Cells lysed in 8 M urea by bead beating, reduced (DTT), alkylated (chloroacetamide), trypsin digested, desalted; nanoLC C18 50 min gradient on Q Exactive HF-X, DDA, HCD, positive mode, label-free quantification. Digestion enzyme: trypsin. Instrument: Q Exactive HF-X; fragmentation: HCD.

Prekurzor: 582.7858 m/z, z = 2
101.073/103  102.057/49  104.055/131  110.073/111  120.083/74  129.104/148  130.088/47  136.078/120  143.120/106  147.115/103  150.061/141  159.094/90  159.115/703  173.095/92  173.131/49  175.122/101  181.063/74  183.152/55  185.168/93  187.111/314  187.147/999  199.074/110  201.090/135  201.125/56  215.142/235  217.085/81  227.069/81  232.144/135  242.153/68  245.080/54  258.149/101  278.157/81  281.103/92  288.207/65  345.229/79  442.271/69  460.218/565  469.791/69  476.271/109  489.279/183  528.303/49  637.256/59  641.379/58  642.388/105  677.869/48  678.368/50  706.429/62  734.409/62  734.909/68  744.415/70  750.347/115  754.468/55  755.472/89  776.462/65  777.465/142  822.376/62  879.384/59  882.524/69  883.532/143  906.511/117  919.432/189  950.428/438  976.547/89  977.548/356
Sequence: TIAELEDDMK
Estimated confidence: firm
Other contenders: nothing close
Molecular formula: C48H81N11O20S
Monoisotopic mass: 1163.5380 Da
Mass error: +16.3 ppm
Share of listed intensity explained: 29%
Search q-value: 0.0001
Organism: Brochothrix thermosphacta
Stretches of unproven order: T1-I2, E6-D8
Peak labels: 102.057 (immonium E), 104.055 (immonium M), 129.104 (y1-H2O), 130.088 (y1-NH3), 147.115 (y1), 187.147 (a2), 215.142 (b2), 278.157 (y2), 528.303 (b5), 637.256 (y5), 750.347 (y6), 879.384 (y7), 950.428 (y8)